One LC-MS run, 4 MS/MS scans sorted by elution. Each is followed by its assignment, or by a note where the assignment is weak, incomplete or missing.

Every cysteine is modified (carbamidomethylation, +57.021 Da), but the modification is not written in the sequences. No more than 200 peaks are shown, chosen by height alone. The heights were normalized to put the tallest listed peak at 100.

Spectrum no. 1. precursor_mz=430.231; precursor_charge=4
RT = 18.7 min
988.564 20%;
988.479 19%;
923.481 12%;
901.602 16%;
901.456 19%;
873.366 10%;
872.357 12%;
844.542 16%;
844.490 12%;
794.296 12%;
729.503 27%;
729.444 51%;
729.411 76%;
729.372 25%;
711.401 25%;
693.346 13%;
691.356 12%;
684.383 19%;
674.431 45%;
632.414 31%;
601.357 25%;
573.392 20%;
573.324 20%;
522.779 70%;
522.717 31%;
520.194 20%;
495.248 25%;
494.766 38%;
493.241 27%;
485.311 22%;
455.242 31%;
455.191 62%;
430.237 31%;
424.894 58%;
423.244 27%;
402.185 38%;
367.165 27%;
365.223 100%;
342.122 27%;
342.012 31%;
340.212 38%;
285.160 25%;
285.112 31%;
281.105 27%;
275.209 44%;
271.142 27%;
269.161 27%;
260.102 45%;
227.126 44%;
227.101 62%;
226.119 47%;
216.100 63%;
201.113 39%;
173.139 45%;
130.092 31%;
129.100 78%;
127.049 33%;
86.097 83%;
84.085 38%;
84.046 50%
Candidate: NTVSQSISGDPEIDKK (90%)
Modified residues: none
Share of listed intensity explained: 32%
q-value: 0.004
Observed mass: 1716.895 Da
Assigned peaks: y2 275.21, y6 729.41, y6^2 365.22, y8 901.46, y9 988.48, y9^2 494.77, b2 216.10, b4 402.19, y1-H2O 129.10, y4-H2O 485.31, y6-H2O 711.40, y13-H2O^2 693.35, immonium E-H2O 84.05, immonium L/I 86.10

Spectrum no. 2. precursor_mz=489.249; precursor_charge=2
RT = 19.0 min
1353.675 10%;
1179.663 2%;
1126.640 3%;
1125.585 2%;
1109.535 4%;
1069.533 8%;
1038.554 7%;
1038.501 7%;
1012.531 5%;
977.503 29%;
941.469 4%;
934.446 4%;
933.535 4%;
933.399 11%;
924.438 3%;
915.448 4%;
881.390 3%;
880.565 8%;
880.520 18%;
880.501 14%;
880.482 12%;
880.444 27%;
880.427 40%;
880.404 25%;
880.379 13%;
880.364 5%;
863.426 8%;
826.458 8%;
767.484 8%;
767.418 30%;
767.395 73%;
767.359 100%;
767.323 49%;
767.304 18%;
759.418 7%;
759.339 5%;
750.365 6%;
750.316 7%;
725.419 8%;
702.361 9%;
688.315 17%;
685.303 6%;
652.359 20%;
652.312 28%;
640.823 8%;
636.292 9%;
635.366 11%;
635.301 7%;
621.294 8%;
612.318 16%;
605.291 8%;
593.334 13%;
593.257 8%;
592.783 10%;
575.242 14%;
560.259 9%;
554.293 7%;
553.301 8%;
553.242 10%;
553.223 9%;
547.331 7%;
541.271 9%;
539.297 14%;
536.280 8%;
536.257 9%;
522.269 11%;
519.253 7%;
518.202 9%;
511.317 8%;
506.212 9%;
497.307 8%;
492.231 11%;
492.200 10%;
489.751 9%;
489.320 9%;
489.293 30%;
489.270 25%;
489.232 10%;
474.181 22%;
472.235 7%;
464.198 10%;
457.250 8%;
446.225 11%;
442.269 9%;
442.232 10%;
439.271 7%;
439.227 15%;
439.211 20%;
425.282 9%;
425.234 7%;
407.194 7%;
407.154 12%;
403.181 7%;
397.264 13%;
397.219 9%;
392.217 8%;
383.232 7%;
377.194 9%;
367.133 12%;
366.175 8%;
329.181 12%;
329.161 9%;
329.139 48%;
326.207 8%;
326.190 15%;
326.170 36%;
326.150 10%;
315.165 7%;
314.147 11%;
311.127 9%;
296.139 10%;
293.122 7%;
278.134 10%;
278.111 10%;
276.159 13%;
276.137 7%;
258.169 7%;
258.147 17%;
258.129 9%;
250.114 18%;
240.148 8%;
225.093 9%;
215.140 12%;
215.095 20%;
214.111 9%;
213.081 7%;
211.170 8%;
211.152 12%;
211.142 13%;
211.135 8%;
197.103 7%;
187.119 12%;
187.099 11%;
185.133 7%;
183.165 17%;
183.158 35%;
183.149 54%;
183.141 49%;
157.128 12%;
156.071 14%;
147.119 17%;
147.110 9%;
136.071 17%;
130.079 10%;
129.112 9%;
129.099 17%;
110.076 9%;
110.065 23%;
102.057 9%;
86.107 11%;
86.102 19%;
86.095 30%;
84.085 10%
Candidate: no confident match
Observed mass: 976.483 Da

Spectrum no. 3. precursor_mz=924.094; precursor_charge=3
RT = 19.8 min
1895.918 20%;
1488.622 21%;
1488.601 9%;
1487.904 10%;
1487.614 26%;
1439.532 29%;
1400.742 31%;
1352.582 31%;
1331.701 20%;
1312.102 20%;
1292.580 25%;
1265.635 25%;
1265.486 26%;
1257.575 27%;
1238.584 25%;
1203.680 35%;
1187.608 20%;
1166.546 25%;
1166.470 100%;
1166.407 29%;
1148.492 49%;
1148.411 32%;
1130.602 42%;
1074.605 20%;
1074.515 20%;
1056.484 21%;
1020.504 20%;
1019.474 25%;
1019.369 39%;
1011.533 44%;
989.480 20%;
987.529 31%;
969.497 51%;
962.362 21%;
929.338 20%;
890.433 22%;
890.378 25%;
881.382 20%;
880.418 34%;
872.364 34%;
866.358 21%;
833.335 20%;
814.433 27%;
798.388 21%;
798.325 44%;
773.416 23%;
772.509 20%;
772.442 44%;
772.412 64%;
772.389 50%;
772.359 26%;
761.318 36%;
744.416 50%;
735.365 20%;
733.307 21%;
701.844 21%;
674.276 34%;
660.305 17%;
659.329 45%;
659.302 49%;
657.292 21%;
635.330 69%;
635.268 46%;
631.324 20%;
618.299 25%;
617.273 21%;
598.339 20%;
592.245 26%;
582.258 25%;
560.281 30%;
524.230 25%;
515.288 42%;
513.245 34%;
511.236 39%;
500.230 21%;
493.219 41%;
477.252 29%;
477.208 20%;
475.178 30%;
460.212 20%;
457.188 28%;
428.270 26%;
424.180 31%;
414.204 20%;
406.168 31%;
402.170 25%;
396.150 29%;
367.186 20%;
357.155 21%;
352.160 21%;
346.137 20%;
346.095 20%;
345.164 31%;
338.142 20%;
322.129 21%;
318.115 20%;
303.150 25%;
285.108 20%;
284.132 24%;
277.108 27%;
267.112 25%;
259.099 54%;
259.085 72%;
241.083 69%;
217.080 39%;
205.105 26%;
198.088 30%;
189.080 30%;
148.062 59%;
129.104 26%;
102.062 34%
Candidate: unidentified
Observed mass: 2769.260 Da

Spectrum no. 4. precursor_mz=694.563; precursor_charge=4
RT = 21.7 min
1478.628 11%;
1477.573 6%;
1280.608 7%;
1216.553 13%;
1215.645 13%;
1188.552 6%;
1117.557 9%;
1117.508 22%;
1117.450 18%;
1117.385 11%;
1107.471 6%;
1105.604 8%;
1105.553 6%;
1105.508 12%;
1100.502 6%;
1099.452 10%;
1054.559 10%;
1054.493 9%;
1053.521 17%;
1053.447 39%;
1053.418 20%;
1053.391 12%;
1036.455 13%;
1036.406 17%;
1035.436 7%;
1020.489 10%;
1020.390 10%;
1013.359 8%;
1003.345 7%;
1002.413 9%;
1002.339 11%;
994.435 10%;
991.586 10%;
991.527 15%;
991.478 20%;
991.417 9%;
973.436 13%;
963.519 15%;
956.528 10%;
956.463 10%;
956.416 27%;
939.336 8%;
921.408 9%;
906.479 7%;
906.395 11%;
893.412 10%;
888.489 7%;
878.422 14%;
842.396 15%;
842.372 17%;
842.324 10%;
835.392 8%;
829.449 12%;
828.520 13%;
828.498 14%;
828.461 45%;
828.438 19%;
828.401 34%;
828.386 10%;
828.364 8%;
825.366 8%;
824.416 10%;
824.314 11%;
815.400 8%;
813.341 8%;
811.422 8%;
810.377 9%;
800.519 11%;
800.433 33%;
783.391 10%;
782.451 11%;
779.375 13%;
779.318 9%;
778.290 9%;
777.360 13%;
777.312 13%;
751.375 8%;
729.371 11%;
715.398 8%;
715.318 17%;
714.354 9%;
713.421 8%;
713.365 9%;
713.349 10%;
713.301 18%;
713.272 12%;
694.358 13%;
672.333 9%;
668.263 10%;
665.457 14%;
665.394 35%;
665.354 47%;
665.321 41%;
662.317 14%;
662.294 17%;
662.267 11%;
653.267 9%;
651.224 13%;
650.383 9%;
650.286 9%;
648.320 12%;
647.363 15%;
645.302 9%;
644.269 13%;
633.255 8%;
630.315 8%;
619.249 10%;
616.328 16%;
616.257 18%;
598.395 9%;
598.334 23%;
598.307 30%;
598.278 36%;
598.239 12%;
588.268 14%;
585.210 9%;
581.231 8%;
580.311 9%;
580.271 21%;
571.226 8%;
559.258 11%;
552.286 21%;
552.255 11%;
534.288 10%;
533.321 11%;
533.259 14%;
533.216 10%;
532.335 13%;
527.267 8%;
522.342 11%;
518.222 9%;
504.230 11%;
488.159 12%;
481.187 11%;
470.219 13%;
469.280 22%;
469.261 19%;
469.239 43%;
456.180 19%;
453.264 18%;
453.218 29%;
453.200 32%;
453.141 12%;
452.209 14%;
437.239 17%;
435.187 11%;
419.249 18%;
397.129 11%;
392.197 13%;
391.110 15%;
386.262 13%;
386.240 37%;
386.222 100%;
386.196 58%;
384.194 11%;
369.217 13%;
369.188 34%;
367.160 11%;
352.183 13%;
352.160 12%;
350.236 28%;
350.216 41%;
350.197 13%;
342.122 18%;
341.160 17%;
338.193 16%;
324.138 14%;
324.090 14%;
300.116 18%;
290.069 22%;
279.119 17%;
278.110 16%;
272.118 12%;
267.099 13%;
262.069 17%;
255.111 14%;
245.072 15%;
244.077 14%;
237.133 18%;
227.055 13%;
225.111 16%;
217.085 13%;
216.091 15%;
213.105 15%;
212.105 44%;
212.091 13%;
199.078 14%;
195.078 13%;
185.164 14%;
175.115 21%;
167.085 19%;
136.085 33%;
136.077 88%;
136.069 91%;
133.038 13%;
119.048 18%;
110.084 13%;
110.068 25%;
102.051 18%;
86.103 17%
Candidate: IVHSLDYYNTCEYPNEDEM(+15.99)PNR (99%)
Modified residues: oxidation on M19
Share of listed intensity explained: 25%
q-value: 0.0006
Observed mass: 2774.223 Da
Assigned peaks: y1 175.12, y3 386.22, y4 533.26, y5 662.29, y6 777.31, y8 1020.39, y9 1117.45, b3 350.22, b4 437.24, b6 665.35, b7 828.44, b8 991.48, b9 1105.51, b14^2 878.42, y3-NH3 369.19, y5-H2O 644.27, y8-H2O 1002.41, y9-CH4SO 1053.45, y9-H2O 1099.45, b4-H2O 419.25, b5-H2O 532.34, b6-H2O 647.36, b8-H2O 973.44, b10-H2O 1188.55, b12-H2O 1477.57, b12-NH3 1478.63, b16-NH3^2 991.42, a2 185.16, a7 800.43, int(CEY) 453.14, int(HSLD) 453.20, int(NEDE) 488.16, int(PNEDE) 585.21, immonium E 102.05, immonium H 110.07, immonium Y 136.08

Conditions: Development of CHAMP, a method enriching protein N-terminal peptides by TrypN digestion followed by strong cation exchange chromatography without chemical derivatization. These runs are gradient SCX fractions of TrypN-digested HEK293T cell lysate peptides, each analysed by nanoLC-MS/MS to map where N-terminal and internal peptides elute. Sample details: run type: fraction series; organism: Homo sapiens; strain: HEK293T; material: cells; extract: TrypN digest, SCX salt gradient fractionation; fraction: SCX fraction 29. The proteins underwent trypsin digestion. Mass spectrometer: Orbitrap Fusion Lumos.